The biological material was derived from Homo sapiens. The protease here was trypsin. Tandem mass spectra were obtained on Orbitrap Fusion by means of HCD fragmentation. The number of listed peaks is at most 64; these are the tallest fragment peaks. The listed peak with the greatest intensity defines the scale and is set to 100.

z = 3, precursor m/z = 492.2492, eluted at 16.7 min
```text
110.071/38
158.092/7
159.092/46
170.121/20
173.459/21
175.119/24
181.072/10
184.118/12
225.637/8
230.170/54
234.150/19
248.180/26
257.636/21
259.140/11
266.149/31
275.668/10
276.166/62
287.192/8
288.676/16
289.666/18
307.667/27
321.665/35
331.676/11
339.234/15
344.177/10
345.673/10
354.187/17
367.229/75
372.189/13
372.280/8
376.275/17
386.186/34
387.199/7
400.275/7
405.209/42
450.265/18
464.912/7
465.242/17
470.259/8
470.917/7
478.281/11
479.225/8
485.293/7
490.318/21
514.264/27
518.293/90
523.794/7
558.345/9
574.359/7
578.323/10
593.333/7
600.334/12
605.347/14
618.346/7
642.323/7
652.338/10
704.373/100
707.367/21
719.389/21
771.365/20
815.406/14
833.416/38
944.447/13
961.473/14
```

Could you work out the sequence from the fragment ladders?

The precursor sits at m/z 492.2492 with charge 3+, so the neutral mass is 1473.726 Da.

y ladder, read from the C-terminal end, beginning with water plus a proton (19.018):
y1 175.119: +156.101 = R
y2 276.166: +101.047 = T
y3 405.209: +129.043 = E
y4 518.293: +113.084 = L/I
y5 704.373: +186.080 = W
y6 833.416: +129.043 = E
y7 961.473: +128.057 = Q
MH+ minus the last y ion: 513.26 = a gap consistent with H + M(+15.99), after taking off the terminal +229.16

b series, N-terminal residue first, counted from a proton (1.007):
b1 367.229: +366.222 = H with the terminal +229.16
b2 514.264: +147.035 = M(+15.99)
b3 642.323: +128.059 = Q
b4 771.365: +129.042 = E

The matched peptide is [TMT6plex]-HM[Oxidation]QEWLETR, calculated mass 1473.724 Da. The steps do not tell L from I, so the letters chosen there are not shown by the ladders.

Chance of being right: 99%
Identified fragments:
110.071: immonium H
158.092: y1-17
159.092: immonium W
175.119: y1
184.118: b1(2+)
230.170: tag ion
257.636: b2(2+)
259.140: y2-17
276.166: y2
321.665: b3(2+)
339.234: a1
344.177: y5-17(2+)
367.229: b1
386.186: b4(2+)
387.199: y3-18
405.209: y3
450.265: b2-64
470.917: parent-64(3+)
479.225: b5(2+)
514.264: b2
518.293: y4
578.323: b3-64
642.323: b3
704.373: y5
707.367: b4-64
771.365: b4
815.406: y6-18
833.416: y6
944.447: y7-17
961.473: y7